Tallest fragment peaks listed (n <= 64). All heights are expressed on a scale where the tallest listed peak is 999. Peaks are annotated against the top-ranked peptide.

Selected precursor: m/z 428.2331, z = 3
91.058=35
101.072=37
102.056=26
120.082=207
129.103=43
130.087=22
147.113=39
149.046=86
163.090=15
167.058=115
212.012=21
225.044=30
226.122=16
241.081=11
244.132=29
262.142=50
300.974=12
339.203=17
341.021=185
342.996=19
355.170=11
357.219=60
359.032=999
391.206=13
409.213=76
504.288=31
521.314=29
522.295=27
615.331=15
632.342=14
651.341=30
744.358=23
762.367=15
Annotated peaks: [(147.113, "y1"), (262.142, "y2"), (409.213, "y3"), (522.295, "y4"), (651.341, "y5"), (244.132, "b2"), (357.219, "b3"), (504.288, "b4"), (632.342, "b5"), (129.103, "y1-18"), (130.087, "y1-17"), (391.206, "y3-18"), (762.367, "y6-17"), (226.122, "b2-18"), (339.203, "b3-18"), (744.358, "b6-17"), (101.072, "Q immonium"), (102.056, "E immonium"), (120.082, "F immonium")]
Interpretation: KDIFQEIFDK [99%]
Monoisotopic mass: 1281.6605 Da
Error: +13.2 ppm
Bond coverage: 8 of 9
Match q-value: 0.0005
Source protein: Isocitrate dehydrogenase [NADP], mitochondrial (IDH2, P48735)
Protein's organism: Homo sapiens
Neutral mass: 1281.677 Da
Peptide ends: one end was not made by the enzyme
Stretches of unproven order: K1-D2

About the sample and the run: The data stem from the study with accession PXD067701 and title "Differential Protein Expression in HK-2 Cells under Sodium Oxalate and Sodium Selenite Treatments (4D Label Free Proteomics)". Taxonomy: Homo sapiens. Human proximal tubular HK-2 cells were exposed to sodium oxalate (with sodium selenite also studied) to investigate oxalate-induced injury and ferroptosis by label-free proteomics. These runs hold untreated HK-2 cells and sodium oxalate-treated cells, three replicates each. Conditions of this sample: strain: HK-2; material: cells. The digesting enzyme was trypsin. Peptides were fragmented with HCD and the spectra were recorded on Q Exactive.